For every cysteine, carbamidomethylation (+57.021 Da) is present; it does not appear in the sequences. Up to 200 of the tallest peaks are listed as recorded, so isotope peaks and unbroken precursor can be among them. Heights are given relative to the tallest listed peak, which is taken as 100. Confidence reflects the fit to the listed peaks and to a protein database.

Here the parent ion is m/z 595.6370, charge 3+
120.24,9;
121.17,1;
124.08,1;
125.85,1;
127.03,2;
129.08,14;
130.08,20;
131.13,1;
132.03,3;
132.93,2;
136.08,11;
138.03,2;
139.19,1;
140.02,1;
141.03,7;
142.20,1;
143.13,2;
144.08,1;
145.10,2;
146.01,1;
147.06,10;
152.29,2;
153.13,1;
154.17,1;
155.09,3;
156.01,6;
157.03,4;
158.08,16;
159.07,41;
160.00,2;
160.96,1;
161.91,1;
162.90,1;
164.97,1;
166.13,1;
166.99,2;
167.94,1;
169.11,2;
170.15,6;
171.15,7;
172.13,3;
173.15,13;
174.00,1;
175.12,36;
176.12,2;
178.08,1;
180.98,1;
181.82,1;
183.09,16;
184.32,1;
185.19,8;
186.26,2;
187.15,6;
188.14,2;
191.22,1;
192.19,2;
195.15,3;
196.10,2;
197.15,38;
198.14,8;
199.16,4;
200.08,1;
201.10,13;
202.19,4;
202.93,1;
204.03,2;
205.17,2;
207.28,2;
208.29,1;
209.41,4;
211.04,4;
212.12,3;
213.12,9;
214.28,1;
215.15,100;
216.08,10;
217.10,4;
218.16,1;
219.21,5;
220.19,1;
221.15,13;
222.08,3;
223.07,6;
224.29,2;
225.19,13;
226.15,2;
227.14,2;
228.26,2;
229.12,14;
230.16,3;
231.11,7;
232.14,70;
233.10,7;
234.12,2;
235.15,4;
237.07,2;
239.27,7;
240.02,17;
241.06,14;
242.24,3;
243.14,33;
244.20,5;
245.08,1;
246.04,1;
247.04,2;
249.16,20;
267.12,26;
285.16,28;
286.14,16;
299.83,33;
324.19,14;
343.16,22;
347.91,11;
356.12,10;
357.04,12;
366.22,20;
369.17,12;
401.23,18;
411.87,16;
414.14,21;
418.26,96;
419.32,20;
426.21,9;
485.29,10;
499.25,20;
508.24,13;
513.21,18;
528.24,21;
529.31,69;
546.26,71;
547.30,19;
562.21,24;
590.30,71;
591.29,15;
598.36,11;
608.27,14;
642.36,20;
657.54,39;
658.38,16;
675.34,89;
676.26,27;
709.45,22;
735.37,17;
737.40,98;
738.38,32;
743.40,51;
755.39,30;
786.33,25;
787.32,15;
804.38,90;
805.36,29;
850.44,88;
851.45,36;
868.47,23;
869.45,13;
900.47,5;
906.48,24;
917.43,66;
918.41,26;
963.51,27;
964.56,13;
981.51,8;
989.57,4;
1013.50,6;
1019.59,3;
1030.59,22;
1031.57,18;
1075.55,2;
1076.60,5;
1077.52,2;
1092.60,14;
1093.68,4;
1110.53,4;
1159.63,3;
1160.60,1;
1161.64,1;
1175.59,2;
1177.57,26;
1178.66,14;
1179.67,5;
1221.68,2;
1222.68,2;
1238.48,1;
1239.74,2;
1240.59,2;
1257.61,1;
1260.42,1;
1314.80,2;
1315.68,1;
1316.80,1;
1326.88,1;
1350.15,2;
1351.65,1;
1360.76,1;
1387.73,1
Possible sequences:
1. ELVEHFILEEQWGR (99%)
Mods: none; Molecular formula: C82H121N21O24; Calculated mass: 1783.8893 Da; Precursor mass error: -0.1 ppm; Intensity explained: 56%; Cleavages seen: 11 of 13; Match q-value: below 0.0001; Source protein: Acyl-acyl-carrier protein desaturase DesA2 (desA2, I7GF12); Location: 85-98; Neutral mass: 1783.889 Da; Order taken from the database: E1-L2, V3-E4
Marked peaks: 175.12 y1, 232.14 y2, 418.26 y3, 546.26 y4, 675.34 y5, 804.38 y6, 917.43 y7, 1030.59 y8, 1177.57 y9, 657.54 y10^2+, 243.14 b2, 608.27 b5, 755.39 b6, 868.47 b7, 981.51 b8, 1110.53 b9, 158.08 y1-17, 401.23 y3-17, 528.24 y4-18, 786.33 y6-18, 900.47 y7-17, 1013.50 y8-17, 1159.63 y9-18, 225.19 b2-18, 324.19 b3-18, 737.40 b6-18, 850.44 b7-18, 963.51 b8-18, 1092.60 b9-18, 215.15 a2, 159.07 imm(W), 419.32 y3 iso1, 547.30 y4 iso1, 676.26 y5 iso1, 738.38 b6-18 iso1, 805.36 y6 iso1, 851.45 b7-18 iso1, 869.45 b7 iso1, 918.41 y7 iso1, 964.56 b8-18 iso1, 1031.57 y8 iso1, 1093.68 b9-18 iso1, 1160.60 y9-18 iso1, 1178.66 y9 iso1

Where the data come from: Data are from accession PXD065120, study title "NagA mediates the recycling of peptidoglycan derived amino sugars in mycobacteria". organism=Mycolicibacterium smegmatis. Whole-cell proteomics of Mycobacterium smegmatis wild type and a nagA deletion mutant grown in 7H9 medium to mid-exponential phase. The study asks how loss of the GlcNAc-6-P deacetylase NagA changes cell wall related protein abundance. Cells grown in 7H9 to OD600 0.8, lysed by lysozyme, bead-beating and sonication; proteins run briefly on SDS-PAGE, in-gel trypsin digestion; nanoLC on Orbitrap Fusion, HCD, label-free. Sample conditions: material: whole cells; medium: Middlebrook 7H9; time: mid-exponential phase (OD600 0.8); genotype: nagA deletion mutant. The digestion used trypsin. Note that the instrument was Orbitrap Fusion. Fragment tolerance: 0.5 m/z.